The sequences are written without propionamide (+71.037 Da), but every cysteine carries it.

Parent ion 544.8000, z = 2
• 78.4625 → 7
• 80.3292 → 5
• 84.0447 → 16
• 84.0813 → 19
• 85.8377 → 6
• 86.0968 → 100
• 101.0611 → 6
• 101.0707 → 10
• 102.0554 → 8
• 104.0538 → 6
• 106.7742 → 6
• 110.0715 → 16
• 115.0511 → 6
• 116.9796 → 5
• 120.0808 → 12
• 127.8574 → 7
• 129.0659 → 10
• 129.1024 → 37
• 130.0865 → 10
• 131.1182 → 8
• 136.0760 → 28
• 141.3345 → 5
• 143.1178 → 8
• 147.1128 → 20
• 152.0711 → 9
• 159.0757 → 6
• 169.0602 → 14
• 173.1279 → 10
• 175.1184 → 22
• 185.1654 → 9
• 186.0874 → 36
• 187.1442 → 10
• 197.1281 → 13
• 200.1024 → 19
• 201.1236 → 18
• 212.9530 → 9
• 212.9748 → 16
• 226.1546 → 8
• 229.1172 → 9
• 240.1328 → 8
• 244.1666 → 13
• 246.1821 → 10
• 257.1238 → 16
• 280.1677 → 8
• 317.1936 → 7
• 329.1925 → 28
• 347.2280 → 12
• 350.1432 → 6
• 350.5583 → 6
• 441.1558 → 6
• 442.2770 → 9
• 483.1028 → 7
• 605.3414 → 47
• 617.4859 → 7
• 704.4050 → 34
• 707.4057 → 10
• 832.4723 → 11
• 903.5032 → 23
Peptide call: GQAQVYLPGR
Estimated probability: 90%
Other possibilities: none
PTMs: none; Formula: C48H77N15O14; Precursor error: +7.3 ppm; Intensity explained: 49%; Bond coverage: 7 of 9; From protein: Glutamate-rich WD repeat-containing protein 1 (GRWD1, Q1JQD2); Protein's organism: Bos taurus
Peak labels:
* 84.0447 = Q-NH3 immonium
* 86.0968 = L/I immonium
* 101.0707 = Q immonium
* 136.0760 = Y immonium
* 169.0602 = b(2)-NH3
* 175.1184 = y(1)
* 186.0874 = b(2)
* 200.1024 = internal QA
* 257.1238 = b(3)
* 329.1925 = y(3)
* 442.2770 = y(4)
* 605.3414 = y(5)
* 704.4050 = y(6)
* 832.4723 = y(7)
* 903.5032 = y(8)

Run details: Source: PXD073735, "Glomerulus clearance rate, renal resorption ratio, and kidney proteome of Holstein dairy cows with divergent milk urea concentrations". Taxon: Bos taurus. Conditions of this sample: strain: German Holstein; material: kidney cortex and medulla; medium: total mixed ration, 15% crude protein. Proteins were digested with trypsin. The instrument was Q Exactive HF.